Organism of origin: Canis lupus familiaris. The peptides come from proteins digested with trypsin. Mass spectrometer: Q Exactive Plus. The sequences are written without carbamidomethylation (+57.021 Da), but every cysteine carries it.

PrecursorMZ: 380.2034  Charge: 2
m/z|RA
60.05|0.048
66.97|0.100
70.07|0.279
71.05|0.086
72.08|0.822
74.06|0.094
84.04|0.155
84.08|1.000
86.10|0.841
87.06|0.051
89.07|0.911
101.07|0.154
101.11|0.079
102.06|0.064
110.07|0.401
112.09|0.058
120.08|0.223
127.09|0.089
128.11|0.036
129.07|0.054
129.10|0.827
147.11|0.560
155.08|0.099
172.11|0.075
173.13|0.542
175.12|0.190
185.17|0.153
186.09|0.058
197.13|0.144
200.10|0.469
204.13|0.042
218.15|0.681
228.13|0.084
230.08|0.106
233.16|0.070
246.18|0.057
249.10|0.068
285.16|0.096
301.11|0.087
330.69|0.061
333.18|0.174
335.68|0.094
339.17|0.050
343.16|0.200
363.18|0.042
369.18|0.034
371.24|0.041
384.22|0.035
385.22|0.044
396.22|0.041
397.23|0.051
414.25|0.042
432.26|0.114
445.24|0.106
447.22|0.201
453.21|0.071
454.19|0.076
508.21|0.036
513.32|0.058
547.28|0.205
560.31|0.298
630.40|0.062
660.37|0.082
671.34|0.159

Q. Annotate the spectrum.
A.
147.11	y1
218.15	y2
333.18	y3
447.22	y4
560.31	y5
200.10	b2
129.10	y1-H2O
671.34	y6-NH3
335.68	y6-H2O 2+
172.11	a2
343.16	int IND
84.04	immonium Q-NH3
84.08	immonium K-NH3
86.10	immonium L/I
87.06	immonium N
101.07	immonium Q
101.11	immonium K

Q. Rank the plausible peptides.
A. AQINDAK 95%